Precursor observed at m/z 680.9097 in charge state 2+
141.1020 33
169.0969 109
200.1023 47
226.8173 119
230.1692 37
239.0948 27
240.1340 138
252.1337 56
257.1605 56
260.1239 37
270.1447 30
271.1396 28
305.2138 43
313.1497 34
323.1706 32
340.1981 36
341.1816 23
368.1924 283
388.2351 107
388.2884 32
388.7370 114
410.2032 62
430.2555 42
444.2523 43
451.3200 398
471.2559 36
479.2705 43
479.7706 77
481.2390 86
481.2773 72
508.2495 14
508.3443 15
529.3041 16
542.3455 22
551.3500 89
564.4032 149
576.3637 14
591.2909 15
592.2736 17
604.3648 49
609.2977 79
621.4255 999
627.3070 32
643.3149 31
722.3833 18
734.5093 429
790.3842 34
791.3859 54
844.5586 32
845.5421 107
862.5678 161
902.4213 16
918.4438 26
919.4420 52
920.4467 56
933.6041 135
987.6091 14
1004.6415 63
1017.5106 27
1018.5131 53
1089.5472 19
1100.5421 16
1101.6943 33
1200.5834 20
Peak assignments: 451.3200 y1 | 564.4032 y2 | 621.4255 y3 | 734.5093 y4 | 862.5678 y5 | 933.6041 y6 | 1004.6415 y7 | 1101.6943 y8 | 551.3500 y8++ | 260.1239 b3 | 627.3070 b7 | 845.5421 y5-NH3 | 987.6091 y7-NH3 | 410.2032 b5-H2O | 481.2390 b6-H2O | 609.2977 b7-H2O | 722.3833 b8-H2O | 141.1020 internal PA-CO | 169.0969 internal PA | 200.1023 internal AQ | 240.1340 internal PAA | 252.1337 internal TPA-H2O | 270.1447 internal TPA | 271.1396 internal AAQ | 341.1816 internal TPAA | 368.1924 internal PAAQ | 481.2773 internal PAAQI | 305.2138 cleaved tag
Ranking:
* TGTPAAQIGLK[+304.2071] (near certain, 99%)
Mods: a TMTpro tag on K11; Precursor mass error: +0.1 ppm; Intensity explained: 72%; Observed mass: 1359.805 Da; Stretches of unproven order: T1-T3

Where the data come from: The protease here was trypsin. Instrument: Orbitrap Fusion Lumos.